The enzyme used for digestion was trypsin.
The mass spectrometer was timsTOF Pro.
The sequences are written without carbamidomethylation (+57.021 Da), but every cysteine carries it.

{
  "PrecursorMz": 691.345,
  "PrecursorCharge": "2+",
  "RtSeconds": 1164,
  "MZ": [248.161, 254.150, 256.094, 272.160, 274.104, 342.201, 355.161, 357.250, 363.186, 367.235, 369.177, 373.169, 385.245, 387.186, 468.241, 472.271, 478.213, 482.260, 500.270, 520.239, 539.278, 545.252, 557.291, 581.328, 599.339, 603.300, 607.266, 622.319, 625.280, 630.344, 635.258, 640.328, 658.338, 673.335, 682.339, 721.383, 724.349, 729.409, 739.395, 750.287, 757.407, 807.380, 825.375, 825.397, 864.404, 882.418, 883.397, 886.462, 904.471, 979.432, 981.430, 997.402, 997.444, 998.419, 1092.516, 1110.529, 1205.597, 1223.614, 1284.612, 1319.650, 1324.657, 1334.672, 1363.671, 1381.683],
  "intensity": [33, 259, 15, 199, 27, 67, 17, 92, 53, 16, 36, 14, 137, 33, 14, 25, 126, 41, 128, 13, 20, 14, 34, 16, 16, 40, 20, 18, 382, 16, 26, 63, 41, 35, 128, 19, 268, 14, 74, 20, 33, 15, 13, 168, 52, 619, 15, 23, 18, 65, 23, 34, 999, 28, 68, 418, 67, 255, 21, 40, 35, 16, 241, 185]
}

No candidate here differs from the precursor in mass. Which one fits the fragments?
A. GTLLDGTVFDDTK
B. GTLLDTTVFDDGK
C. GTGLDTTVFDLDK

Option A, GTLLDGTVFDDTK. The number of matched b and y ions is 18 for A, 8 for B and 3 for C.

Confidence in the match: almost certain, 99%
Fragment annotation: 248.161 y2+, 363.186 y3+, 478.213 y4+, 625.280 y5+, 724.349 y6+, 825.397 y7+, 882.418 y8+, 997.444 y9+, 1110.529 y10+, 1223.614 y11+, 1324.657 y12+, 272.160 b3+, 385.245 b4+, 500.270 b5+, 557.291 b6+, 658.338 b7+, 757.407 b8+, 904.471 b9+, 607.266 y5-H2O+, 807.380 y7-H2O+, 864.404 y8-H2O+, 979.432 y9-H2O+, 1092.516 y10-H2O+, 1205.597 y11-H2O+, 603.300 y11-H2O++, 254.150 b3-H2O+, 367.235 b4-H2O+, 482.260 b5-H2O+, 539.278 b6-H2O+, 640.328 b7-H2O+, 739.395 b8-H2O+, 886.462 b9-H2O+, 357.250 a4+, 630.344 a7+, 729.409 a8+, 682.339 parent-H2O++, 1381.683 parent+, 256.094 internal DGT-H2O, 274.104 internal DGT, 342.201 internal LLD, 373.169 internal DGTV, 387.186 internal LDGT